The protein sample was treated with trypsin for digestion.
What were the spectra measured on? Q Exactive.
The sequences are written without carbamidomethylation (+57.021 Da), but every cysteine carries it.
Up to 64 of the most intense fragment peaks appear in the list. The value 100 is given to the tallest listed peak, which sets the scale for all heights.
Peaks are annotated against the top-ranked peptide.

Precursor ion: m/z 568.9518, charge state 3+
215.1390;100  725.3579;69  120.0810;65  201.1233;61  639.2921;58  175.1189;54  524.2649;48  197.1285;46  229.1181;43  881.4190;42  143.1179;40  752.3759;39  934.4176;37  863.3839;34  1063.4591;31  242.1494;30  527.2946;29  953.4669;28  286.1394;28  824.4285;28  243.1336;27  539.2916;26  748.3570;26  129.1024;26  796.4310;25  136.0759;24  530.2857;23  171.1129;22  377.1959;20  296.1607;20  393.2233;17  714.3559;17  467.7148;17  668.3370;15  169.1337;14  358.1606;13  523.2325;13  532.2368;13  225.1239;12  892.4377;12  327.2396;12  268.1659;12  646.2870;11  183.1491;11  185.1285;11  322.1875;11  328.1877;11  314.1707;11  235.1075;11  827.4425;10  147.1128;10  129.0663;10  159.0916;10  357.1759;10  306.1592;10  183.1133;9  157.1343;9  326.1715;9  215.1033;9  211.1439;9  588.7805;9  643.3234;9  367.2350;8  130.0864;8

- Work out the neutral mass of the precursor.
  1703.834 Da, which is the difference m/z − 1.00728 multiplied by 3.

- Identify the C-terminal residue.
  R, arginine.

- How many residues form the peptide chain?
  A total of 15 residues.

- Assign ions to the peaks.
  * 175.1189 = y1
* 306.1592 = y2
* 377.1959 = y3
* 524.2649 = y4
* 639.2921 = y5
* 752.3759 = y6
* 881.4190 = y7
* 539.2916 = b5
* 668.3370 = b6
* 725.3579 = b7
* 824.4285 = b8
* 953.4669 = b9
* 796.4310 = a8
* 286.1394 = EGV internal
* 326.1715 = PLD internal
* 358.1606 = LDE internal
* 120.0810 = immonium F

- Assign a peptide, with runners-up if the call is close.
  GRPLDEGVEIDFAMR
Match confidence: near certain
Probable second peptide in the scan: EIAVDLEADSMHAFR, 3+, precursor 568.61. Ions: b2 243.1336, b3 314.1707, y2 322.1875, y3 393.2233, y4 530.2857, y6 748.3570, y7 863.3839, y8 934.4176, y9 1063.4591